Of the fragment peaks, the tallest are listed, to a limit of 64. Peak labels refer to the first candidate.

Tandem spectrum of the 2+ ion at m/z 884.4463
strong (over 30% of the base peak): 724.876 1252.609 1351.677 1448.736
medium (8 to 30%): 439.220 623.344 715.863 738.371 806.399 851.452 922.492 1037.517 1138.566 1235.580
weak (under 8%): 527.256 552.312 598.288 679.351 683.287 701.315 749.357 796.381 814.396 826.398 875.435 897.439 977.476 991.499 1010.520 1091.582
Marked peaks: 439.220 [y3] | 598.288 [internal-PVNTDA] | 623.344 [y5] | 715.863 [y13-H2O(2+)] | 724.876 [y13(2+)] | 738.371 [y6] | 806.399 [y14(2+)] | 826.398 [y15-NH3(2+)] | 851.452 [y7] | 875.435 [precursor-H2O(2+)] | 922.492 [y8] | 1037.517 [y9] | 1138.566 [y10] | 1235.580 [y11-NH3] | 1252.609 [y11] | 1351.677 [y12] | 1448.736 [y13]
Possible sequences:
  VGYPVNTDALDALYEK | 99%
Monoisotopic mass: 1766.8727 Da | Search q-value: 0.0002 | Observed mass: 1766.878 Da | Residues whose order the peaks leave open: V1-G2, A12-L13, Y14-K16

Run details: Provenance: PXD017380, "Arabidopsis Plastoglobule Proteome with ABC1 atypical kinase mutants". Taxon: Arabidopsis thaliana. Sample conditions: strain: Col-0; time: 2.5 weeks growth; medium: soil, 16 hour photoperiod. The enzyme used for digestion was trypsin. Note that the instrument was Q Exactive.